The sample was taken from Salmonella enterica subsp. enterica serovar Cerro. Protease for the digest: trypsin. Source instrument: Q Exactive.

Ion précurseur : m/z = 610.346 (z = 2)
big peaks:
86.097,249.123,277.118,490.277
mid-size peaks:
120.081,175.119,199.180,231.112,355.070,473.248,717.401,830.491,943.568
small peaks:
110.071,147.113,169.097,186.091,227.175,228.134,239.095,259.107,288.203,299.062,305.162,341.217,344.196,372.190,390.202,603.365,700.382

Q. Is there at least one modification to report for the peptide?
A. Modifications to report: none.

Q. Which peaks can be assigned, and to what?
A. y1 +R 175.119, y4 +PAF 490.277, y5 +I 603.365, y6 +N 717.401, y7 +L 830.491, y8 +I 943.568, b2 +EF 277.118, b3 +I 390.202, y2-NH3 305.162, y4-NH3 473.248, y6-NH3 700.382, b2-H2O 259.107, b3-H2O 372.190, a2 249.123, internal-PA 169.097, internal-IL-CO 199.180, internal-IL 227.175, internal-LN 228.134, internal-ILN 341.217, imm L/I 86.097, imm F 120.081

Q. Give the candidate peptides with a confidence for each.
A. EFILNIPAFR [confident]

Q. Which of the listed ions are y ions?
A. y1, y4, y5, y6, y7 and y8.

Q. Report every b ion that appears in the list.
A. b2 and b3.

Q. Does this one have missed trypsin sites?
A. Zero.

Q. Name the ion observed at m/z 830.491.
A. The ion y7 accounts for m/z 830.491: the last 7 residues (LNIPAFR), charge 1+.